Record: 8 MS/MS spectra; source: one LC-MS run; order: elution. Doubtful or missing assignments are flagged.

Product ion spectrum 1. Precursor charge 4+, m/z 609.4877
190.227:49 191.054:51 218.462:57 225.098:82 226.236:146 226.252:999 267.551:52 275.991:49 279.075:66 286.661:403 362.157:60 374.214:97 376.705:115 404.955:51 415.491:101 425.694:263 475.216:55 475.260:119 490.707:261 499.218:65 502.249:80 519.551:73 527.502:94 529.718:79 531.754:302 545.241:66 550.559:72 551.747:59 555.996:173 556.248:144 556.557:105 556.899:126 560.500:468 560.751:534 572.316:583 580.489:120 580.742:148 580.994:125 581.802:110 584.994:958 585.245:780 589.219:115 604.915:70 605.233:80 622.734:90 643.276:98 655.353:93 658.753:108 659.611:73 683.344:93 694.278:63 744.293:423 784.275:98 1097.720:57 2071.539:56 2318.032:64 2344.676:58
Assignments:
| m/z | ion |
|---|---|
| 225.098 | b(2) |
| 286.661 | y(6)++ |
| 362.157 | b(3) |
| 374.214 | y(4) |
| 376.705 | y(8)-H3PO4++ |
| 425.694 | y(8)++ |
| 475.260 | y(5) |
| 490.707 | b(9)-H3PO4++ |
| 499.218 | b(4) |
| 572.316 | y(6) |
| 584.994 | precursor-H3PO4++++ |
| 585.245 | precursor-H3PO4++++ isotope |
| 605.233 | precursor-NH3++++ |
| 622.734 | b(11)-H3PO4++ |
| 655.353 | y(7)-H3PO4 |
| 744.293 | b(14)-H3PO4++ |
| 784.275 | b(14)-H2O++ |
What it could be:
* HSHHHS[+79.9663]SSTPS[+79.9663]AATPT[+79.9663]PTAGAR (15%)
* HSHHHSSST[+79.9663]PS[+79.9663]AATPT[+79.9663]PTAGAR (15%)
* HSHHHSS[+79.9663]STPS[+79.9663]AATPT[+79.9663]PTAGAR (10%)
* HSHHHSSS[+79.9663]TPS[+79.9663]AATPT[+79.9663]PTAGAR (10%)

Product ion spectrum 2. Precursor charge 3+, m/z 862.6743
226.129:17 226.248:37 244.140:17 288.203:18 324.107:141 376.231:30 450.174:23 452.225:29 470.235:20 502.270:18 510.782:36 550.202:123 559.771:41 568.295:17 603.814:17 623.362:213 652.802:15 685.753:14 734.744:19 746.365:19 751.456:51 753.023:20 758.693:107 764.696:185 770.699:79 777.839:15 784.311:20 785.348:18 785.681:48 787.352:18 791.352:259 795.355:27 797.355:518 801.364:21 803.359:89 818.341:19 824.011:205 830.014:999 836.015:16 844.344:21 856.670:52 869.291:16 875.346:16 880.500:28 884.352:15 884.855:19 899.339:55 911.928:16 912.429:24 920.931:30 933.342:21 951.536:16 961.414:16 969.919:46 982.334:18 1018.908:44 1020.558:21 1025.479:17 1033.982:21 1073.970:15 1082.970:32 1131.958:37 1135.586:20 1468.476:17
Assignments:
| m/z | ion |
|---|---|
| 226.129 | b(2)-H3PO4 |
| 288.203 | y(2) |
| 324.107 | b(2) |
| 376.231 | y(6)++ |
| 450.174 | b(7)++ |
| 452.225 | b(4)-H3PO4 |
| 510.782 | y(9)-H3PO4++ |
| 550.202 | b(4) |
| 559.771 | y(9)++ |
| 568.295 | y(10)-H3PO4++ |
| 603.814 | y(11)-H3PO4++ |
| 623.362 | y(5) |
| 652.802 | y(11)++ |
| 685.753 | b(12)-H3PO4++ |
| 734.744 | b(12)++ |
| 751.456 | y(6) |
| 784.311 | b(6) |
| 795.355 | y(14)-H3PO4++ |
| 801.364 | b(7)-H3PO4 |
| 830.014 | precursor-H3PO4+++ |
| 844.344 | y(14)++ |
| 856.670 | precursor-H2O+++ |
| 869.291 | b(15)-H3PO4++ |
| 880.500 | y(7) |
| 899.339 | b(7) |
| 933.342 | b(16)-H3PO4++ |
| 951.536 | y(8) |
| 969.919 | y(17)-H3PO4++ |
| 982.334 | b(16)++ |
| 1018.908 | y(17)++ |
| 1020.558 | y(9)-H3PO4 |
| 1082.970 | y(19)-H3PO4++ |
| 1131.958 | y(19)++ |
| 1135.586 | y(10)-H3PO4 |
| 1468.476 | b(12) |
What it could be:
* RS[+79.9663]PEPHDS[+79.9663]SEADS[+79.9663]AEKPTHIR (50%)
* RS[+79.9663]PEPHDSS[+79.9663]EADS[+79.9663]AEKPTHIR (50%)

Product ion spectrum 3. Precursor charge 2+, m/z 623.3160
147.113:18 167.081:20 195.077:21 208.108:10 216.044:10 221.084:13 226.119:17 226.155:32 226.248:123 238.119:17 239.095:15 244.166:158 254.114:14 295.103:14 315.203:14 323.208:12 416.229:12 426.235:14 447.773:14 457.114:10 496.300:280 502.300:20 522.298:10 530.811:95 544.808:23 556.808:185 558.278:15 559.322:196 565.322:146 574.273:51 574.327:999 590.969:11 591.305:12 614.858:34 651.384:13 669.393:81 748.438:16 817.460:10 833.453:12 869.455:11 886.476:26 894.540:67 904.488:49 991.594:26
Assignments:
| m/z | ion |
|---|---|
| 147.113 | y(1) |
| 226.155 | y(2)-H2O |
| 244.166 | y(2) |
| 254.114 | b(3)-H3PO4 |
| 315.203 | y(3) |
| 323.208 | int. PPK |
| 426.235 | int. PVSAA |
| 447.773 | y(9)++ |
| 496.300 | y(10)++ |
| 530.811 | y(11)-H3PO4++ |
| 574.327 | precursor-H3PO4++ |
| 651.384 | y(7)-H2O |
| 669.393 | y(7) |
| 833.453 | b(9)-H3PO4 |
| 894.540 | y(9) |
| 904.488 | b(10)-H3PO4 |
| 991.594 | y(10) |
What it could be:
* SS[+79.9663]PPKPVSAAPK (95%)
PTMs: phosphorylation on S2; Cleavages seen: 6 of 11

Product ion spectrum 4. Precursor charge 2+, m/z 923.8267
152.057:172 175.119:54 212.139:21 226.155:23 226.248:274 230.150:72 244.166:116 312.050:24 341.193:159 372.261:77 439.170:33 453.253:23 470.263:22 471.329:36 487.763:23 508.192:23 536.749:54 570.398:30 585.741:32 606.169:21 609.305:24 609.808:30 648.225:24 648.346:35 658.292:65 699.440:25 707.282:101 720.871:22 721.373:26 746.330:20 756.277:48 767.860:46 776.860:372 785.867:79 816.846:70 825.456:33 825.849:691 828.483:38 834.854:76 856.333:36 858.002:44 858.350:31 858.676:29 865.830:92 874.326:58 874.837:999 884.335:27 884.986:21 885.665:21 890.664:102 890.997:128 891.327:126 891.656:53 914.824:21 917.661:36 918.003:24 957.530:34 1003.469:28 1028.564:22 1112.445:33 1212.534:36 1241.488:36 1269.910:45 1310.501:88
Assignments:
| m/z | ion |
|---|---|
| 175.119 | y(1) |
| 341.193 | y(3)-H3PO4 |
| 439.170 | y(3) |
| 508.192 | y(4)-H3PO4 |
| 585.741 | y(9)-H3PO4++ |
| 606.169 | y(4) |
| 648.225 | b(7)-H3PO4 |
| 707.282 | y(12)-H3PO4++ |
| 756.277 | y(12)++ |
| 858.350 | b(9)-H3PO4 |
| 874.837 | precursor-H3PO4++ |
| 891.327 | y(6) |
| 914.824 | precursor-H2O++ |
| 1003.469 | y(8)-H3PO4 |
| 1112.445 | b(10) |
| 1241.488 | b(11) |
| 1310.501 | b(12)-H3PO4 |
What it could be:
* GYDGADS[+79.9663]PIRES[+79.9663]PS[+79.9663]R (50%)
* GYDGADS[+79.9663]PLRES[+79.9663]PS[+79.9663]R (50%)

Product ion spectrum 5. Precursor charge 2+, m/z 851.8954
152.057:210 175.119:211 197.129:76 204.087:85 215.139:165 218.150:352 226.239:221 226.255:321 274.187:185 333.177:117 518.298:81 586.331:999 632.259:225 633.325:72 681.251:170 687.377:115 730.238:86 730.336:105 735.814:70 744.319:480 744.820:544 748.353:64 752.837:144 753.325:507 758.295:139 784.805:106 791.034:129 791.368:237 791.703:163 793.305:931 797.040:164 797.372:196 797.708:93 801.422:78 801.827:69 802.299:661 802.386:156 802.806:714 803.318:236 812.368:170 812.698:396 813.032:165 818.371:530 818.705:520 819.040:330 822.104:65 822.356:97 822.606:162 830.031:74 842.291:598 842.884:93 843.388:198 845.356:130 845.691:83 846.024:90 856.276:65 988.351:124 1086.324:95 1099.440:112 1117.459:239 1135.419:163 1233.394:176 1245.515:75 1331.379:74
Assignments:
| m/z | ion |
|---|---|
| 175.119 | y(1) |
| 274.187 | y(2) |
| 586.331 | y(5) |
| 687.377 | y(6) |
| 801.422 | y(7) |
| 842.884 | precursor-H2O++ |
| 843.388 | precursor-NH3++ |
| 1099.440 | b(11)-H2O |
| 1117.459 | b(11) |
What it could be:
* GVAADLSHC[+47.9847]NTPSQVR (30%)

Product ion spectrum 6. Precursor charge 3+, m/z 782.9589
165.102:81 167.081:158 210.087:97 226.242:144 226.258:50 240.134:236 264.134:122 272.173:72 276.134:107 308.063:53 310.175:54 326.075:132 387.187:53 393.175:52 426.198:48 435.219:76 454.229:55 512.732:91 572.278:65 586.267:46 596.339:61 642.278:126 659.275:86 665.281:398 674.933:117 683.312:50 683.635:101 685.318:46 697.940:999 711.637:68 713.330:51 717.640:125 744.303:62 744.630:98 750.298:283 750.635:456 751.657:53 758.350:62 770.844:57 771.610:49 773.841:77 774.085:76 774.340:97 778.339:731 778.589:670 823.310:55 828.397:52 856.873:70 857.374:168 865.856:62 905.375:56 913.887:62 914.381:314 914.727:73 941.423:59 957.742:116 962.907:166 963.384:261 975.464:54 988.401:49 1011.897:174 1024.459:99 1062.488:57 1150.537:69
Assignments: nothing assigned
What it could be: unidentified

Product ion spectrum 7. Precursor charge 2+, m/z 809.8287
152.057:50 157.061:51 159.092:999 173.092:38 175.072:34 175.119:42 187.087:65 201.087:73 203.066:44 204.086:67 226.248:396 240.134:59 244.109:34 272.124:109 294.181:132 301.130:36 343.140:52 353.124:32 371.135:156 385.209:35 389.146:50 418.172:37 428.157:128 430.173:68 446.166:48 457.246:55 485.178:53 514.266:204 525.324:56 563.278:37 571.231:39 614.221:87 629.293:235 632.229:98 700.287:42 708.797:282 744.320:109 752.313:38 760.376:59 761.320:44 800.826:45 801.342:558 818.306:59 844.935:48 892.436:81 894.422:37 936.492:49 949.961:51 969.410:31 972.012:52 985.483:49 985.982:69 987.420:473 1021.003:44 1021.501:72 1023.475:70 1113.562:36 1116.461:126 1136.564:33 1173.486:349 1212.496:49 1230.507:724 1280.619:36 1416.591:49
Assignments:
| m/z | ion |
|---|---|
| 159.092 | W immonium |
| 175.072 | a(2) |
| 175.119 | y(1) |
| 203.066 | b(2) |
| 244.109 | int. WG |
| 301.130 | int. WGG |
| 371.135 | b(3)-H2O |
| 389.146 | b(3) |
| 418.172 | a(4) |
| 428.157 | b(4)-H2O |
| 446.166 | b(4) |
| 485.178 | b(5)-H2O |
| 700.287 | y(12)-NH3++ |
| 708.797 | y(12)++ |
| 752.313 | y(13)++ |
| 761.320 | b(7)-NH3 |
| 800.826 | precursor-H2O++ |
| 1116.461 | y(9) |
| 1173.486 | y(10) |
| 1212.496 | y(11)-H2O |
| 1230.507 | y(11) |
| 1416.591 | y(12) |
What it could be:
* N[+0.9840]SWGGFKC[+57.0215]SC[+57.0215]SGDR (75%)

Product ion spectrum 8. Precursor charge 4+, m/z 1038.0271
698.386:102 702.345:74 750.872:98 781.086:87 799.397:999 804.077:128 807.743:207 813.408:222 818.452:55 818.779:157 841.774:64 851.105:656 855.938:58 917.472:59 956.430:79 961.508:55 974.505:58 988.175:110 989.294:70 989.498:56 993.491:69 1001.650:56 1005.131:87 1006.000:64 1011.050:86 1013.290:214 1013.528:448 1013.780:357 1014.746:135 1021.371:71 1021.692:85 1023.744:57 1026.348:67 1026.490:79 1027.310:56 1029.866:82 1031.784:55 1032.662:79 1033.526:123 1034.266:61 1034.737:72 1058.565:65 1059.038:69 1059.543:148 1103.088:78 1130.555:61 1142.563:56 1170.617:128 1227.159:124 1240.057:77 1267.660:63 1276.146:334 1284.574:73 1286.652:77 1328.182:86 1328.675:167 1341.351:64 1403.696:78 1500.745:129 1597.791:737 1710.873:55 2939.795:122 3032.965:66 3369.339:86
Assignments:
| m/z | ion |
|---|---|
| 698.386 | b(14)-H3PO4++ |
| 702.345 | y(13)++ |
| 750.872 | y(14)++ |
| 799.397 | y(15)++ |
| 813.408 | b(24)+++ |
| 851.105 | b(25)+++ |
| 855.938 | y(16)++ |
| 917.472 | b(9) |
| 1013.290 | precursor-H3PO4++++ |
| 1033.526 | precursor-NH3++++ |
| 1059.038 | b(21)++ |
| 1059.543 | b(21)++ isotope |
| 1142.563 | b(23)-NH3++ |
| 1170.617 | b(12)-H3PO4 |
| 1227.159 | b(25)-H3PO4++ |
| 1267.660 | b(13)-H3PO4 |
| 1276.146 | b(25)++ |
| 1328.182 | y(26)++ |
| 1328.675 | y(26)++ isotope |
| 1403.696 | y(13) |
| 1500.745 | y(14) |
| 1597.791 | y(15) |
| 1710.873 | y(16) |
What it could be:
* KYGPDGTVVALS[+79.9663]PKPISSAPAPSHLPPPSSHVIDFSASEK via the M+1 peak (85%)
* KYGPDGT[+79.9663]VVALSPKPISSAPAPSHLPPPSSHVIDFSASEK via the M+1 peak (5%)
PTMs: phosphorylation on S12; Cleavages seen: 7 of 39

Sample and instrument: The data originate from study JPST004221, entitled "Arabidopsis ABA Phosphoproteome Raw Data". Biological source: Arabidopsis thaliana. Sample details: strain: Col-0; genotype: wild type; material: root; treatment: abscisic acid (ABA); dose: 50 µM; time: 0 min; extract: phosphopeptide enrichment (HAMMOC). Cleavage enzyme: trypsin. The spectra come from Q Exactive, and fragmentation was by HCD.